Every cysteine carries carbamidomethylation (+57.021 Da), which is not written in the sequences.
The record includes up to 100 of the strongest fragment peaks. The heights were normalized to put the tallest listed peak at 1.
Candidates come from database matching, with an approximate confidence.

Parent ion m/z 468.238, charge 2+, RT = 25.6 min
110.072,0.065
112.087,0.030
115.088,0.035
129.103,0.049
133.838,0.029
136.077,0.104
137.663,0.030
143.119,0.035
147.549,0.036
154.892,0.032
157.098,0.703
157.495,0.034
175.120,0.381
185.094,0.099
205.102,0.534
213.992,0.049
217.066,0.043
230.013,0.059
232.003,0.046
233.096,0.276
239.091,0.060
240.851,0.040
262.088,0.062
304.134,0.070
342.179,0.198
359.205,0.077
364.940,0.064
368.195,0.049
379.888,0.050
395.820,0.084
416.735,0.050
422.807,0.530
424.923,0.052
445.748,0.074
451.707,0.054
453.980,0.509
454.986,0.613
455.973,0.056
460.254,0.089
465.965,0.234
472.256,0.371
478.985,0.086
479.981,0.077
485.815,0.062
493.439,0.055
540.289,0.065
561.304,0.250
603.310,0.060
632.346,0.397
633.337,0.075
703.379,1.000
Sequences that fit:
#1 TMAATTPSR (confidence 99%)
Mods: none | Calculated mass: 934.4542 Da | Backbone bonds with an ion: 6 of 8 | Protein: Protein CIMAP1D (CIMAP1D, Q3SX64) | Protein's organism: Homo sapiens | Neutral mass: 934.461 Da
Fragment assignments:
y7	703.379
int(PS-28)	157.098
a2	205.102
y6	632.346
y1	175.120
b2	233.096
y5	561.304
y3-17	342.179
int(PS)	185.094
y4	460.254
y3	359.205
b3	304.134
imm(R-17)	112.087

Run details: The sample material stems from Homo sapiens. Which fragmentation method? HCD.